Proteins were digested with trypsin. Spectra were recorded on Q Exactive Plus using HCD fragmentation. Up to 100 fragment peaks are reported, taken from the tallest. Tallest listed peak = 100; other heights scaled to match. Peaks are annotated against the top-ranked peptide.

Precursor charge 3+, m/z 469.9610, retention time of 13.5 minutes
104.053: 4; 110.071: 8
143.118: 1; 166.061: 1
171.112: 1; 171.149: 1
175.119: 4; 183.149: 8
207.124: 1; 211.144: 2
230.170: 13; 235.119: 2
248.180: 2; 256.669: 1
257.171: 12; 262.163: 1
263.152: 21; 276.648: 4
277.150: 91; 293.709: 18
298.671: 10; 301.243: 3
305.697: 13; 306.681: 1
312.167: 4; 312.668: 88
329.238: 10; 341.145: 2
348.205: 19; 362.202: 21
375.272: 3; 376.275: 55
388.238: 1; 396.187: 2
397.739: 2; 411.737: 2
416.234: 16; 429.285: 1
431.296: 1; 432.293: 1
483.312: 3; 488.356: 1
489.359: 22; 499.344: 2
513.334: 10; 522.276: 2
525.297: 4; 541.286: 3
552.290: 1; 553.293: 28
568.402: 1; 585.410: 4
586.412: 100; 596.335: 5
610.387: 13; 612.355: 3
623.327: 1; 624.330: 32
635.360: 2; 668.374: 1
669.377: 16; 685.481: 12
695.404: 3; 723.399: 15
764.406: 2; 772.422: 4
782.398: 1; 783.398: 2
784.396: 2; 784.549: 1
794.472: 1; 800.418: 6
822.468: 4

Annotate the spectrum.
imm H 110.071, int AV-28 143.118, int AV 171.112, int PI-28 183.149, int PI 211.144, tag ion 230.170, b(3)(2+) 277.150, y(3)(2+) 293.709, b(4)(2+) 312.668, b(5)(2+) 362.202, y(1) 376.275, a(2) 388.238, b(6)(2+) 411.737, b(2) 416.234, y(2) 489.359, a(3) 525.297, b(3) 553.293, y(3)-18 568.402, y(3) 586.412, a(4) 596.335, b(4) 624.330, y(4) 685.481, a(5) 695.404, b(5) 723.399, y(5) 784.549, a(6) 794.472, b(6) 822.468

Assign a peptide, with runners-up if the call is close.
(tmt)-GEHAVVPIK(tmt)
Probability: 0.99
Probable co-eluting peptide: (tmt)-VPGEGMPHK(tmt)/3 at m/z 470.60, with b(3) 483.312, y(2) 513.334, y(3) 610.387, b(4) 612.355, b(5) 669.377, b(6) 800.418